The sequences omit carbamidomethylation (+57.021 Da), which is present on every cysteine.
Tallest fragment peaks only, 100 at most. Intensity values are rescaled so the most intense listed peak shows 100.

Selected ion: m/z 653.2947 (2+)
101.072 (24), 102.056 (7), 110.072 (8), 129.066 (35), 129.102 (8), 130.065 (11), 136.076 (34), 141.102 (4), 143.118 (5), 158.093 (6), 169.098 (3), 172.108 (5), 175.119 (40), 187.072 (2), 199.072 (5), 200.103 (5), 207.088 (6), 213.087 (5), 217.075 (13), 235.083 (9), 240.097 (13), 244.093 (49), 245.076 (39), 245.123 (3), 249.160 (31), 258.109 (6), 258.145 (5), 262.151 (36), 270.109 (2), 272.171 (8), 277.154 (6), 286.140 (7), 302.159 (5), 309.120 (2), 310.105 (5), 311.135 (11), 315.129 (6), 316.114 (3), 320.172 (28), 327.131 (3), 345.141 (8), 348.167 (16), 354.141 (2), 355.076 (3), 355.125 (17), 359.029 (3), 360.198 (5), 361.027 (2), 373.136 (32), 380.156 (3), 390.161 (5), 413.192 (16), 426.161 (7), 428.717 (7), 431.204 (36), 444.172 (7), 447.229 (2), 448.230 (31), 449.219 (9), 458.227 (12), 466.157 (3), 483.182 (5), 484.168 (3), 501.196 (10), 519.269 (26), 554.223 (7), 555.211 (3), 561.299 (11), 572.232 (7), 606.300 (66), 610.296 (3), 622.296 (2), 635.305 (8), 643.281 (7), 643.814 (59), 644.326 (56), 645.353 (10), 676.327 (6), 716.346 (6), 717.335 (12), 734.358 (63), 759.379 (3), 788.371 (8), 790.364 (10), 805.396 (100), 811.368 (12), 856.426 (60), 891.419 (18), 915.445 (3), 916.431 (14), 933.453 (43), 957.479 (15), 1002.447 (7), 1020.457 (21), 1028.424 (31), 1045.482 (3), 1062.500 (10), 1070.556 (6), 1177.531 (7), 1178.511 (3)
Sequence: GADEQAQSAWSR, probability 99%
Mods: none; Chemical formula: C53H80N18O21; Calculated monoisotopic mass: 1304.5745 Da; Error: +0.2 ppm; Backbone bonds with an ion: 10 of 11; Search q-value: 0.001; Source protein: S-adenosyl methyltransferase (FRAAL0152, Q0RUB2); Protein's organism: Frankia alni; Stretches of unproven order: G1-A2
Peak annotations:
- a2, 101.072
- immonium E, 102.056
- b2, 129.066
- y1-NH3, 158.093
- internal QA-CO, 172.108
- y1, 175.119
- internal AD, 187.072
- internal QA, 200.103
- internal EQ-H2O, 240.097
- b3, 244.093
- internal DE, 245.076
- y2-NH3, 245.123
- internal EQ, 258.109
- y2, 262.151
- internal ADE, 316.114
- a4, 345.141
- b4-H2O, 355.125
- b4, 373.136
- y3-NH3, 431.204
- internal ADEQ, 444.172
- y3, 448.230
- y8-H2O++, 458.227
- b5-H2O, 483.182
- b5-NH3, 484.168
- b5, 501.196
- y4, 519.269
- b6-H2O, 554.223
- b6, 572.232
- y5, 606.300
- y6-H2O, 716.346
- y6-NH3, 717.335
- y6, 734.358
- y7-NH3, 788.371
- y7, 805.396
- y8-H2O, 915.445
- y8-NH3, 916.431
- y8, 933.453
- y9, 1062.500
- y10, 1177.531

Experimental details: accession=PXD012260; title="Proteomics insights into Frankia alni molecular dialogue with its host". The sample is from Frankia alni ACN14a. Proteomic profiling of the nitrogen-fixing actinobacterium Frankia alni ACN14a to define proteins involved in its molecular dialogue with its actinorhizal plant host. Recorded for this sample: strain: ACN14a. Enzyme: trypsin. Instrument: Q Exactive.